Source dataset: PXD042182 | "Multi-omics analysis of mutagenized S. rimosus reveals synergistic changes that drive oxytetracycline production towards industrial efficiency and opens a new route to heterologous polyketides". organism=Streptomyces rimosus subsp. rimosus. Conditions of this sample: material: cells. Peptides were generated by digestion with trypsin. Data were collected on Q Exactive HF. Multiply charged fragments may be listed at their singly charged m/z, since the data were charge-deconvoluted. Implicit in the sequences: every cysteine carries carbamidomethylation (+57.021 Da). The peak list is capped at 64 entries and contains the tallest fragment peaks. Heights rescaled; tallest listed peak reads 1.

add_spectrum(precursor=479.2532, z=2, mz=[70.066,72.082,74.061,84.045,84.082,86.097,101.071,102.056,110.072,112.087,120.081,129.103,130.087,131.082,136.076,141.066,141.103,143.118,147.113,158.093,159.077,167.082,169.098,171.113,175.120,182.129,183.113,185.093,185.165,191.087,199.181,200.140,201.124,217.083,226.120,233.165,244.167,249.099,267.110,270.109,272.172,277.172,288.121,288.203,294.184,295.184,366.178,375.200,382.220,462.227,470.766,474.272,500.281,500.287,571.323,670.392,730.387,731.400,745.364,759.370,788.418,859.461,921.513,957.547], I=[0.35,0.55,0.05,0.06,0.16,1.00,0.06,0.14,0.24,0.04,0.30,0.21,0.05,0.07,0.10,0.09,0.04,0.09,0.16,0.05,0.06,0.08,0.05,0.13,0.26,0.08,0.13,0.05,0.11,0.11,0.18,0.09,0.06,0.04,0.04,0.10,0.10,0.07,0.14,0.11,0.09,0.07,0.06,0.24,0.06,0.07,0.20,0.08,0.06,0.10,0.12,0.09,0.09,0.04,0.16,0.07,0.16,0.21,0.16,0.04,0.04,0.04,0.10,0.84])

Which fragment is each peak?
imm P (70.066), imm V (72.082), imm E-H2O (84.045), imm L/I (86.097), imm E (102.056), imm R-NH3 (112.087), a2 (131.082), b2-H2O (141.066), y1-NH3 (158.093), b2 (159.077), y1 (175.120), b3-H2O (270.109), b3 (288.121), y2 (288.203), y4 (500.281), y5 (571.323), y6 (670.392)

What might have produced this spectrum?
ASEVAPDLR (high)